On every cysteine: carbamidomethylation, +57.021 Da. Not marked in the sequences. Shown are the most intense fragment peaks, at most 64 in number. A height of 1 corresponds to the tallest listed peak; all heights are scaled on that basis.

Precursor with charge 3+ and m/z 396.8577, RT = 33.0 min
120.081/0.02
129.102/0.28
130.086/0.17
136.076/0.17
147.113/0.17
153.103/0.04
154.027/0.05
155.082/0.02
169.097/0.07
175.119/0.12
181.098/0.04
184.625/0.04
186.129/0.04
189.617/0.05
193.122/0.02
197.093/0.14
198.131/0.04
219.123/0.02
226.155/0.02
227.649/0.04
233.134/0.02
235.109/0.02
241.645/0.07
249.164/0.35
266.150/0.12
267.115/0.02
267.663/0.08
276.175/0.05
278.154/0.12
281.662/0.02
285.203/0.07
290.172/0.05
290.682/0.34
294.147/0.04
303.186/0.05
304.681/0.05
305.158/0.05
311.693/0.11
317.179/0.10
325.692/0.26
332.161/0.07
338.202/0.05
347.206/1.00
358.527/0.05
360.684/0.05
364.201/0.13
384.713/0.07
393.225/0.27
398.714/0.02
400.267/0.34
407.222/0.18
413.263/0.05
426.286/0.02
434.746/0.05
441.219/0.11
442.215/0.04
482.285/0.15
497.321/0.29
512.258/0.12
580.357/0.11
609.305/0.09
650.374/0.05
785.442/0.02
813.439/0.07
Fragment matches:
* 147.113 = y1 +K
* 278.154 = y2 +M
* 441.219 = y3 +Y
* 512.258 = y4 +A
* 609.305 = y5 +P
* 305.158 = y5++
* 285.203 = b2 +RK
* 413.263 = b3 +Q
* 129.102 = y1-H2O
* 130.086 = y1-NH3
* 198.131 = b3-H2O++
* 482.285 = b4-H3PO4
* 241.645 = b4-H3PO4++
* 290.172 = b5-H3PO4++
* 650.374 = b6-H3PO4
* 325.692 = b6-H3PO4++
* 813.439 = b7-H3PO4
* 407.222 = b7-H3PO4++
* 364.201 = precursor-H3PO4+++
* 332.161 = int(PAY)
* 136.076 = imm Y
Matches:
1) RKQS(ph)PAYMK (prob. 0.99)
Mods: phosphorylation on S4 | Calculated mass: 1187.5522 Da | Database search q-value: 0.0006 | From protein: Zinc finger protein Helios (IKZF2, Q9UKS7) | Species: Homo sapiens | Neutral mass: 1187.551 Da

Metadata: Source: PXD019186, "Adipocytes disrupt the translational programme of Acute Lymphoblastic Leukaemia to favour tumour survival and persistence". Organism(s): Homo sapiens. Experimental condition: strain: Nalm-6; material: leukaemia cells isolated from co-culture; health: acute lymphoblastic leukaemia; medium: RPMI 1640 with 10% FBS; extract: phosphopeptides (TiO2 enrichment). The peptides result from digestion with trypsin. Tandem mass spectra were obtained on Q Exactive.